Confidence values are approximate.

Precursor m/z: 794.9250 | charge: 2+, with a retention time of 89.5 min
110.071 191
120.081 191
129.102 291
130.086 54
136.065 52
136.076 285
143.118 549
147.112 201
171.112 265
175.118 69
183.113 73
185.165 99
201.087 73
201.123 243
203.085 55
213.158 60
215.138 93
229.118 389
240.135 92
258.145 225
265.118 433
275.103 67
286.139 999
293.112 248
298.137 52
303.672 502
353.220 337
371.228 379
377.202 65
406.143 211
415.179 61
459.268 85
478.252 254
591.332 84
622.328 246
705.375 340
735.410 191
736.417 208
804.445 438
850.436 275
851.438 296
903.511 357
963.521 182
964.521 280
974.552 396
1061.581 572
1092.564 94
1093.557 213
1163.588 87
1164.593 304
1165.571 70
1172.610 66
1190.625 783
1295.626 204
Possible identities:
1. LDGIESAVVNLTTEK | 99%
Mods: none
Calculated monoisotopic mass: 1587.8356 Da
Matched intensity: 52%
Bond coverage: 12 of 14
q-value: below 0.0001
Precursor neutral mass: 1587.835 Da
Order not fixed by the main ion series: L1-D2, T13-E14
Peak annotations: {"147.11": "y1", "377.20": "y3", "478.25": "y4", "591.33": "y5", "705.38": "y6", "804.45": "y7", "903.51": "y8", "974.55": "y9", "1061.58": "y10", "1190.63": "y11", "229.12": "b2", "286.14": "b3", "129.10": "y1-H2O", "130.09": "y1-NH3", "1172.61": "y11-H2O", "201.12": "a2", "258.15": "a3", "143.12": "int GI-CO", "171.11": "int GI", "215.14": "int LT", "415.18": "int DGIE"}
Probably mixed in: EYMAEIDIYGLNR, 2+, precursor 793.88. Ions: y1 175.12, b2 293.11, y4 459.27, y5 622.33, y6 735.41, y7 850.44, y8 963.52, y9 1092.56

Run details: This one is from Streptococcus mutans serotype C. The sample: material: cytoplasmic membrane; medium: Terleckyj defined medium; genotype: wild type. Enzyme: trypsin. MS/MS acquired on Q Exactive HF.